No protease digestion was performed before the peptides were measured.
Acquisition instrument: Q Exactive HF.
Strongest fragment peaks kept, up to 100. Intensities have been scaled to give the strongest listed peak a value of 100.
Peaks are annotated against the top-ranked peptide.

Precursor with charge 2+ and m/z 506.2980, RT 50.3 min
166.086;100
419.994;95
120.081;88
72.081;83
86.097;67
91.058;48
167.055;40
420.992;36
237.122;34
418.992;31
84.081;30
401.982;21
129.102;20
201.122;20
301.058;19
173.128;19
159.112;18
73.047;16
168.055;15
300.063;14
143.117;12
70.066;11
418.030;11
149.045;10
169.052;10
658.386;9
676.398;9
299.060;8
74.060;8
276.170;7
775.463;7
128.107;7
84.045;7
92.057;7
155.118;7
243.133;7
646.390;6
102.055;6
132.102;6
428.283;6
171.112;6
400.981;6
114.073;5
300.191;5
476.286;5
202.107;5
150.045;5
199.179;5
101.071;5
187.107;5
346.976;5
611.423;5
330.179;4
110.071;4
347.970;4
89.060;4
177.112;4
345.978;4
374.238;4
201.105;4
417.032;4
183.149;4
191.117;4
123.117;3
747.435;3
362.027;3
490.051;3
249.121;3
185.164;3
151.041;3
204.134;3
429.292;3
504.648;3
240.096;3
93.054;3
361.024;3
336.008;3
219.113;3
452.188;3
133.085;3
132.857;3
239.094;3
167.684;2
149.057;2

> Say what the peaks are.
166.09 is y1, 237.12 is y2, 201.12 is b2, 476.29 is b4, 676.40 is b6, 775.46 is b7, 219.11 is y2-H2O, 646.39 is y6-H2O, 330.18 is b3-H2O, 658.39 is b6-H2O, 173.13 is a2, 300.19 is int SIV, 428.28 is int KSIV, 72.08 is immonium V, 74.06 is immonium T, 84.08 is immonium K-NH3, 86.10 is immonium L/I, 120.08 is immonium F

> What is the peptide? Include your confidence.
1. VTFKSIVAF [0.95]

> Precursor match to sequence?
The deviation from the calculated m/z of 506.2973 is +1.4 ppm.

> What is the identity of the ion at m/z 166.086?
The signal at m/z 166.086 corresponds to y1, namely the last residue (F), charge 1+.

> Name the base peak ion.
At m/z 166.086 the ion is y1, which denotes the last residue (F), charge 1+.